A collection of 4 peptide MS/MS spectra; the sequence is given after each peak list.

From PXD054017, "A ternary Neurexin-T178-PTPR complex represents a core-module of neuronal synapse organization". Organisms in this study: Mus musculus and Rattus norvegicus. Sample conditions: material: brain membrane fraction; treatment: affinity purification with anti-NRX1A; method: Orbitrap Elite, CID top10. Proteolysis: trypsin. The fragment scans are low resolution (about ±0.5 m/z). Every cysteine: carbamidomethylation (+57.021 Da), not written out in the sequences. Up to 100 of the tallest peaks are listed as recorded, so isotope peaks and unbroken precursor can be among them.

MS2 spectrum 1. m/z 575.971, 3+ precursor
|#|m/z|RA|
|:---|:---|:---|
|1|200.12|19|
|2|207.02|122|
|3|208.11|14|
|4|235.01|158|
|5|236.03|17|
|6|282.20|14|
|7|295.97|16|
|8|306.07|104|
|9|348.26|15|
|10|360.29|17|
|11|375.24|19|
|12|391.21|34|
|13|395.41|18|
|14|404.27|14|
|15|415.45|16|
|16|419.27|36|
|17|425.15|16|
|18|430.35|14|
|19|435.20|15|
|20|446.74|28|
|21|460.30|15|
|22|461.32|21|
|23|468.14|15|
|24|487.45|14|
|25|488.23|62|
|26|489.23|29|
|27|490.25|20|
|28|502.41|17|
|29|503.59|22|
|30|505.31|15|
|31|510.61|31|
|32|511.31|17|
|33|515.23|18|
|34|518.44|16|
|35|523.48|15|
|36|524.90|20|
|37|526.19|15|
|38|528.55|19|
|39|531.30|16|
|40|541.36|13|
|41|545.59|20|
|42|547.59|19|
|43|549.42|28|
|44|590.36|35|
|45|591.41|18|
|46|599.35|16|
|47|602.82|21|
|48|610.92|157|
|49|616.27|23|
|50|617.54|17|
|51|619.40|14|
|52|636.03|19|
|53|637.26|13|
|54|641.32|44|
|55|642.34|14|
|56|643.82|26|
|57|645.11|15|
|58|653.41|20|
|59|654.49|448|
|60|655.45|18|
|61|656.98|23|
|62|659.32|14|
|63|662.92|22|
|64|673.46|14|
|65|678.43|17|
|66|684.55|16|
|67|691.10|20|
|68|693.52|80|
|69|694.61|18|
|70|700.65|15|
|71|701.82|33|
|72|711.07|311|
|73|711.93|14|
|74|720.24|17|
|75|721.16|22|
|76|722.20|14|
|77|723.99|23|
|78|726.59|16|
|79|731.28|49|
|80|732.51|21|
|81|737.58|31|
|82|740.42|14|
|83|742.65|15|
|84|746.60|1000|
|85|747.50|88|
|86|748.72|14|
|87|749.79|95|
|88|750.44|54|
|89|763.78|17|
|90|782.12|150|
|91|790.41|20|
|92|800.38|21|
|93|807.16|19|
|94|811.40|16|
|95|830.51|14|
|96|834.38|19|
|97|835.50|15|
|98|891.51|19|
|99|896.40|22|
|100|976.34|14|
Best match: YAALSLSETSLTEKGR
Confidence: confident, 99%
Elemental formula: C74H124N20O27 | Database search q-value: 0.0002
Peak identities: 207.02 is a2; 235.01 is b2; 306.07 is b3; 419.27 is b4; 488.23 is b5-H2O; 590.36 is y5; 591.41 is y5 iso1; 610.92 is y11(2+); 654.49 is y12(2+); 711.07 is y13(2+); 746.60 is y14(2+); 782.12 is y15(2+); 790.41 is y7

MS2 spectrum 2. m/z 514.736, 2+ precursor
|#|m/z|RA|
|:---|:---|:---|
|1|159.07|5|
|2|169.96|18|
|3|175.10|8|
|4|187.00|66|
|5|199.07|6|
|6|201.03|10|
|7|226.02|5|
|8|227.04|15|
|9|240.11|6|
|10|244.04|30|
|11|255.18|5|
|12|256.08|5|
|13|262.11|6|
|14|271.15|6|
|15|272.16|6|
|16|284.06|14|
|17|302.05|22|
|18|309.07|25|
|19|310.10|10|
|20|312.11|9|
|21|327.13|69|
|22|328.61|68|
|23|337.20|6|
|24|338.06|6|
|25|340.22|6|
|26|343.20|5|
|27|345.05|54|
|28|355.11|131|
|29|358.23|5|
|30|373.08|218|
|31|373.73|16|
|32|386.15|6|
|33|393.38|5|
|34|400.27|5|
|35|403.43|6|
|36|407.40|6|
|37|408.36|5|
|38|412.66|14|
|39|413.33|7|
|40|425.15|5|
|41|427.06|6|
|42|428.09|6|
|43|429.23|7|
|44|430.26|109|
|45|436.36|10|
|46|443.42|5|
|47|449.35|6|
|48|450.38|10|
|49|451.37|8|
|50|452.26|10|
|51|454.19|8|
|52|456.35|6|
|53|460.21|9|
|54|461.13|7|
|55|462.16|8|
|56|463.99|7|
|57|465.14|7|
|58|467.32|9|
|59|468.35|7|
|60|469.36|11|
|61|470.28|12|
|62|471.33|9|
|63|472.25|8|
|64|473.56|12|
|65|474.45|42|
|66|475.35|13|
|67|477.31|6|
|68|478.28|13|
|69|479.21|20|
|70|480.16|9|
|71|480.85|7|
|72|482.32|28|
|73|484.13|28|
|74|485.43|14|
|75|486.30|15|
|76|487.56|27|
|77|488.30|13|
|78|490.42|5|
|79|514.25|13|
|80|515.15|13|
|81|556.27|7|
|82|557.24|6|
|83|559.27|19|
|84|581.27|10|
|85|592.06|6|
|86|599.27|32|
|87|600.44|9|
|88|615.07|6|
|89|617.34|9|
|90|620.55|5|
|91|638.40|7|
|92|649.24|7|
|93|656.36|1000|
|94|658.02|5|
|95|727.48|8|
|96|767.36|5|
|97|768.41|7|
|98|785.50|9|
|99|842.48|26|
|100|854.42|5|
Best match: ADGEPEPASR
Confidence: confident, 99%
Elemental formula: C41H65N13O18 | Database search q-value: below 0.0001
Peak identities: 187.00 is b2; 244.04 is b3; 328.61 is y6(2+); 345.05 is a4; 355.11 is b4-H2O; 373.08 is b4; 430.26 is y4; 479.21 is y9(2+); 599.27 is b6; 600.44 is b6 iso1; 656.36 is y6; 842.48 is y8

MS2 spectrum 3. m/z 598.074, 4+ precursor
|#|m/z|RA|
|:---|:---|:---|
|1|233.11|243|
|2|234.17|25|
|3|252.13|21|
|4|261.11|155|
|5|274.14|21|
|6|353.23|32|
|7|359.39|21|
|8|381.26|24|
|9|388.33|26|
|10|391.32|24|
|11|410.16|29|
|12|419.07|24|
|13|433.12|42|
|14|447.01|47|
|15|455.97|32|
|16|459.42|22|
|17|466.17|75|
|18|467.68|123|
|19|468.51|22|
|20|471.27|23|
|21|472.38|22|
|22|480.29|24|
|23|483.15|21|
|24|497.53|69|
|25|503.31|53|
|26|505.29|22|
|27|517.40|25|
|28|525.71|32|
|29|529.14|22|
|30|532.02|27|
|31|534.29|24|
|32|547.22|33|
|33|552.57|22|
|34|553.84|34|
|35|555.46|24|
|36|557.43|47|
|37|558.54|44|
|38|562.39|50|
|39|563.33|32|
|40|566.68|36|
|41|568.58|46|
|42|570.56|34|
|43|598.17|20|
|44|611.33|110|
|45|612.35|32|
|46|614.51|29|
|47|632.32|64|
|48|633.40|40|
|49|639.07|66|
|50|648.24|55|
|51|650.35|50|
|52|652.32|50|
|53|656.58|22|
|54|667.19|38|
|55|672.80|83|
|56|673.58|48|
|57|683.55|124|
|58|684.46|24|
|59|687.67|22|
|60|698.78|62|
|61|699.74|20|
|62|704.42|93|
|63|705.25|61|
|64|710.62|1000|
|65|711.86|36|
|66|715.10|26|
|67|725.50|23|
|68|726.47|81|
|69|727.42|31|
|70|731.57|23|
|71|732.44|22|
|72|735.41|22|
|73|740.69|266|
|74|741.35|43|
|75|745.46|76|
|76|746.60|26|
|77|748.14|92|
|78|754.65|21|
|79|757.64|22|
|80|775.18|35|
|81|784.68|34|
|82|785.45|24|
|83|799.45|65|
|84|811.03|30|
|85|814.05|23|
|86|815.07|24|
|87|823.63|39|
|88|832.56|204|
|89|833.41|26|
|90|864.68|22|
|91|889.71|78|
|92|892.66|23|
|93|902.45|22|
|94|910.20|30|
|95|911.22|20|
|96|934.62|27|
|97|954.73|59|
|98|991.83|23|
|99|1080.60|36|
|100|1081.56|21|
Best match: FLITHNPSNATLSTFIEDLKK
Confidence: confident, 99%
Elemental formula: C109H173N27O33 | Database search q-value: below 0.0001 | Source protein: Protein tyrosine phosphatase type IVA 3 (Ptp4a3, Q9D658)
Peak identities: 233.11 is a2; 261.11 is b2; 388.33 is y3; 503.31 is y4; 632.32 is y5; 672.80 is y18(3+); 683.55 is y12(2+); 704.42 is y19-H2O(3+); 710.62 is y19(3+); 726.47 is b6; 740.69 is y13(2+) or b14-H2O(2+); 745.46 is y6; 746.60 is y6 iso1; 748.14 is y20(3+); 832.56 is y15(2+); 1080.60 is y9; 1081.56 is y9 iso1

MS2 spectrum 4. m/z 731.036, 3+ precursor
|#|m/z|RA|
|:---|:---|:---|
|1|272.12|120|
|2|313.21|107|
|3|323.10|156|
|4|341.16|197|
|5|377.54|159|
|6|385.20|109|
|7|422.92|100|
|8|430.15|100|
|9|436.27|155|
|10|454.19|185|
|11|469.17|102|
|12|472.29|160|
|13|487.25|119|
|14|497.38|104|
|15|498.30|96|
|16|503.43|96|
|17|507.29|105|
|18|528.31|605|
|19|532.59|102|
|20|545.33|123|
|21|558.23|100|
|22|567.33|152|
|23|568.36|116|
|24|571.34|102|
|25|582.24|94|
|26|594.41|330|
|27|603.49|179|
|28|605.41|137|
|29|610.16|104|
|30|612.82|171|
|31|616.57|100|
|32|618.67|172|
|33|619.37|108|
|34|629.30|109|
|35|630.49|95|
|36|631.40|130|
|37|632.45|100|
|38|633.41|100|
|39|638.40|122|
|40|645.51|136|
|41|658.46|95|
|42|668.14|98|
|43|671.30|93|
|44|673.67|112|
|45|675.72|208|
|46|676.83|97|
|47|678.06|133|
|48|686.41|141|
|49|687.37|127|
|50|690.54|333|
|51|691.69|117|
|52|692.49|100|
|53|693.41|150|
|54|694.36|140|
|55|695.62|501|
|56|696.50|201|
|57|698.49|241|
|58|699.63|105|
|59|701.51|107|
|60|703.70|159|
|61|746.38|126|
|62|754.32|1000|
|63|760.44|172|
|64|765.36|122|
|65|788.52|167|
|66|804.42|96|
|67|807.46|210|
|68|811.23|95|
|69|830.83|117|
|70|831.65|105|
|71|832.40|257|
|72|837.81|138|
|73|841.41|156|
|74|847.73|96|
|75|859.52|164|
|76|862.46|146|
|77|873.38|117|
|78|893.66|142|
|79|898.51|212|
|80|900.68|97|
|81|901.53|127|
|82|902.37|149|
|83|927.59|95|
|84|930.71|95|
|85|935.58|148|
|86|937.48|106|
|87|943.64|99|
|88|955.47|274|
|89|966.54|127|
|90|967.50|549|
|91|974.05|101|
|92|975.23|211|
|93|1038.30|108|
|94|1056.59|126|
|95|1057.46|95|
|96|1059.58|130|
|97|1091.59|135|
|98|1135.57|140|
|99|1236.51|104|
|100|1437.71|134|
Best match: RLPEPTLCPATGGSPEPGAAGR
Confidence: probable, 90%
Elemental formula: C92H151N29O31S | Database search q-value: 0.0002 | Source protein: Voltage-dependent R-type calcium channel subunit alpha (Cacna1e, A0A571BF18)
Peak identities: 528.31 is y6; 612.82 is y14(2+); 754.32 is y8; 807.46 is b7; 832.40 is b16(2+); 841.41 is y9; 898.51 is y10; 955.47 is y11; 967.50 is b8; 1056.59 is y12; 1057.46 is y12 iso1; 1135.57 is b10; 1437.71 is b14